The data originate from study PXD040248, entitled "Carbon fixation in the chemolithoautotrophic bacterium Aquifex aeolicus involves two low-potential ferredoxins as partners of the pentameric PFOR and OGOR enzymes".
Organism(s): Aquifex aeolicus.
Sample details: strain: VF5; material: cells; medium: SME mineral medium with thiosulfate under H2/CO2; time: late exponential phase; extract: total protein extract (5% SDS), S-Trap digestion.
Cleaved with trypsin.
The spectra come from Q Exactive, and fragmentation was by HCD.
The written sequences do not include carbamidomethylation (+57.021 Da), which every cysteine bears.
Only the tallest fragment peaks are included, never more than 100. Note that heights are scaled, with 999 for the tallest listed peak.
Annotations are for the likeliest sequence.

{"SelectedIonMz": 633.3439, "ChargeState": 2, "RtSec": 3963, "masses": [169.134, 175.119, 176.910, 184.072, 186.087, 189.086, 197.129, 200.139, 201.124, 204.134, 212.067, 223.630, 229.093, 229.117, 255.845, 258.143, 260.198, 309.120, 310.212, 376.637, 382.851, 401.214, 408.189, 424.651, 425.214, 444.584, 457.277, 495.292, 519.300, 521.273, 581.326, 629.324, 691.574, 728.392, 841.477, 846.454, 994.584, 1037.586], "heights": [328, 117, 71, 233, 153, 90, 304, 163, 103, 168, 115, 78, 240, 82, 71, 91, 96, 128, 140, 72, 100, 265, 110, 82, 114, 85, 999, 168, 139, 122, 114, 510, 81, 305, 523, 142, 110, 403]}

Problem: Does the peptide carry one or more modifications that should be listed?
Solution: No, there is none to report.

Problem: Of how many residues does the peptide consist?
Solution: Length: 13 residues.

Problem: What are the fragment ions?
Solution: y(2) = 204.13, y(5) = 457.28, y(7) = 629.32, y(8) = 728.39, y(9) = 841.48, y(11)^2+ = 519.30, b(2) = 229.09, b(4) = 425.21, b(2)-NH3 = 212.07, b(3)-NH3 = 309.12, b(4)-NH3 = 408.19, b(5)-NH3 = 521.27, PV-CO internal = 169.13, PV internal = 197.13, PVL internal = 310.21, PVLVGD internal = 581.33

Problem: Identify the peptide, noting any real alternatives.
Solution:
#1 NNPVLVGDPGVGK [0.99]

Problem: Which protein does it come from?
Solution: Chaperone protein ClpB (clpB, O67588), residues 334 to 346.

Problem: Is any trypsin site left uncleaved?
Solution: No missed cleavages.